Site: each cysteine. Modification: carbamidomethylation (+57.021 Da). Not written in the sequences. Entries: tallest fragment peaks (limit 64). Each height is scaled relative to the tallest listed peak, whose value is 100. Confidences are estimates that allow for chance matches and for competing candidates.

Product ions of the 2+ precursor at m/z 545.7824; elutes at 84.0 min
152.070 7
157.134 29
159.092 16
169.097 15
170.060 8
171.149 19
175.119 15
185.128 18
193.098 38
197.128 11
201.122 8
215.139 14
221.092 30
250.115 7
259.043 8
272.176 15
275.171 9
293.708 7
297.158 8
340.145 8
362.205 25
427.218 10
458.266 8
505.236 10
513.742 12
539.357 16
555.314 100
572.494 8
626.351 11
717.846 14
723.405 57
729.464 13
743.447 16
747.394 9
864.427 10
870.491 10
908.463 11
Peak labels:
| m/z | ion |
|---|---|
| 458.266 | y4 |
| 555.314 | y5 +P |
| 626.351 | y6 +A |
| 723.405 | y7 +P |
| 362.205 | y7^2 |
| 221.092 | b2 +GY |
| 193.098 | a2 |
| 169.097 | internal PA |
| 197.128 | internal PV |
Best hit: GYFPAPPVDK
Match confidence: 99%
Also possible: none found
PTMs: none
Formula: C53H75N11O14
Intensity explained: 47%
Taxon: Aquifex aeolicus
Observed mass: 1089.550 Da

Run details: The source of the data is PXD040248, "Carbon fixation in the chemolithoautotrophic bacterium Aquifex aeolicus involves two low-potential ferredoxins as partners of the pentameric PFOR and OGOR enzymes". The sample was taken from Aquifex aeolicus. Recorded for this sample: strain: VF5; material: cells; medium: SME mineral medium with H2/CO2 and thiosulfate; time: late exponential phase; extract: soluble fraction. Enzyme: trypsin. For these measurements the instrument was Q Exactive and fragmentation was done by HCD.